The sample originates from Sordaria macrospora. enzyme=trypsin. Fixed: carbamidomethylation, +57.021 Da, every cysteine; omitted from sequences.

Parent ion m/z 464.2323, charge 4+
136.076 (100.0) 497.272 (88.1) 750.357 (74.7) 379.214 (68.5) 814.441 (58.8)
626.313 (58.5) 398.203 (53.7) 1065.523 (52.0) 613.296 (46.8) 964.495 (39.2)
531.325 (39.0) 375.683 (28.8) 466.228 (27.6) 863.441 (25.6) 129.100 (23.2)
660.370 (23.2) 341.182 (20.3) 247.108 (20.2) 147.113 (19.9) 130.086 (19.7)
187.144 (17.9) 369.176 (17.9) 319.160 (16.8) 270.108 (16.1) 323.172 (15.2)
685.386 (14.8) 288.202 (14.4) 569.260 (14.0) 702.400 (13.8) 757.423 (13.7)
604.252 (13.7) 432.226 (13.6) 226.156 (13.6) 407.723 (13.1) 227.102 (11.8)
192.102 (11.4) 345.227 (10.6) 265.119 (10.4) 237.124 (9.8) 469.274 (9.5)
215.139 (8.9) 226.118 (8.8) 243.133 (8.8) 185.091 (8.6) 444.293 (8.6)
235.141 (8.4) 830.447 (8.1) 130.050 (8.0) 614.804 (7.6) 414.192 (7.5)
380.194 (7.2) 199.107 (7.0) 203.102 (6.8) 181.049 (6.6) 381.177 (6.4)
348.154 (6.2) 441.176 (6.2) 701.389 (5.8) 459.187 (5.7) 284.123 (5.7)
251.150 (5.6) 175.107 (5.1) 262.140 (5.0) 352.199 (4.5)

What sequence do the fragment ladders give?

For precursor m/z 464.2323 and charge 4+: neutral mass 1852.900 Da.

For the y series, read from the C-terminus and start from water plus a proton (19.018):
y1 147.113: +128.095 = K
y2 262.140: +115.027 = D
y3 319.160: +57.020 = G
y4 466.228: +147.068 = F
y5 613.296: +147.068 = F
y6 750.357: +137.061 = H
y7 863.441: +113.084 = L/I
y8 964.495: +101.054 = T
y9 1065.523: +101.028 = T
Remainder from the last y ion to MH+: 788.38 = residues not identified by this step

b series, reading in from the N-terminus, initial value a proton (1.007):
b2 226.156: +225.149 = maybe K + P; order not shown
b3 341.182: +115.026 = maybe D
b4 398.203: +57.021 = G
b5 497.272: +99.069 = V
b6 626.313: +129.041 = E

b 626.313 plus y 1065.523 differs from the neutral mass plus two protons by 163.08 = Y

Partial sequence: {225.149}{115.026}GVEYTTLHFFGDK. Leu and Ile weigh the same, so both are written L.

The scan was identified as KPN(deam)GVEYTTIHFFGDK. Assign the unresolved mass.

The gap of 225.149 is KP, calculated 225.148.
The gap of 115.026 is N(deam), calculated 115.027.
Whole peptide: calculated 1852.900 Da, measured 1852.900.

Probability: 98%
Identified fragments: 130.086 y1-NH3 | 136.076 Imm-Y | 147.113 y1 | 175.107 TT-CO internal | 185.091 TT-H2O internal | 187.144 TI-CO internal | 203.102 TT internal | 215.139 TI internal | 226.156 b2 | 237.124 YT-CO internal | 247.108 YT-H2O internal | 251.150 IH internal | 262.140 y2 | 265.119 YT internal | 270.108 PN(deam)G internal | 319.160 y3 | 323.172 b3-H2O | 341.182 b3 | 352.199 TIH internal | 369.176 PN(deam)GV internal | 375.683 y6++ | 380.194 b4-H2O | 381.177 b4-NH3 | 398.203 b4 | 432.226 y7++ | 466.228 y4 | 469.274 a5 | 497.272 b5 | 613.296 y5 | 614.804 y10++ | 626.313 b6 | 750.357 y6 | 863.441 y7 | 964.495 y8 | 1065.523 y9